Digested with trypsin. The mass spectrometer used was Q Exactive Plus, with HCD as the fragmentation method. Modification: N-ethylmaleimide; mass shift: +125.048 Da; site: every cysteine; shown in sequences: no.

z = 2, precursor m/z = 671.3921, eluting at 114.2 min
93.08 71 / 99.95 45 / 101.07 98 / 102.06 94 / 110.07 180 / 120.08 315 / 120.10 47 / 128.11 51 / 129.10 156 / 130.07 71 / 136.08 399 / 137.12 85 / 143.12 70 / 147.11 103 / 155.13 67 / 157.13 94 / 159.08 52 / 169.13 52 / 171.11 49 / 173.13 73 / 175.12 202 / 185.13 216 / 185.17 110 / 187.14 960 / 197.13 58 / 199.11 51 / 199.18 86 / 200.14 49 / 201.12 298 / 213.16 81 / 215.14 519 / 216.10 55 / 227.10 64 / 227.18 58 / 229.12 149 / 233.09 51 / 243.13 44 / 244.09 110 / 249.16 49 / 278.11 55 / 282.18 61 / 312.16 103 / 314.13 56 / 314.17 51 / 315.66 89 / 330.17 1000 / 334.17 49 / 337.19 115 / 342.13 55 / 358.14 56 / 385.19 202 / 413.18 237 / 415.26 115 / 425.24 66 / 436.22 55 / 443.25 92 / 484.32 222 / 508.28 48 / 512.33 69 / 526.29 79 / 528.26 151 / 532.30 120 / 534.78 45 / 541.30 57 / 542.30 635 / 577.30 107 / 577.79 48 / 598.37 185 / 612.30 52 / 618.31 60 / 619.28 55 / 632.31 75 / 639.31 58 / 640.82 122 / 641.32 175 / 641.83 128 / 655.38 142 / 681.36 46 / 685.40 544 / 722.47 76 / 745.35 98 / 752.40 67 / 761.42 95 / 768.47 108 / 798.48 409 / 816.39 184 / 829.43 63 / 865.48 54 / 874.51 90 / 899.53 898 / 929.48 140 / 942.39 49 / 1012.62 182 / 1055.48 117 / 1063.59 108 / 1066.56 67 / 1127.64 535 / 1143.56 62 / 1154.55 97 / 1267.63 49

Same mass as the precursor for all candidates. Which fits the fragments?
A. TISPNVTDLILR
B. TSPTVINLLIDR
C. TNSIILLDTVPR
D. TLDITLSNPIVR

The answer is TLDITLSNPIVR, option D. Match counts for b and y ions: 4 for A, 1 for B, 2 for C and 11 for D.

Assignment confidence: confident
Matched peaks:
y1: 175.12
y4: 484.32
y5: 598.37
y6: 685.40
y7: 798.48
y8: 899.53
y9: 1012.62
y10: 1127.64
b2: 215.14
b3: 330.17
b4: 443.25
b2-H2O: 197.13
b3-H2O: 312.16
b4-H2O: 425.24
b5-H2O: 526.29
a2: 187.14
a4: 415.26
int. LS-CO: 173.13
int. IV-CO: 185.17
int. LS: 201.12
int. IV: 213.16
int. LD: 229.12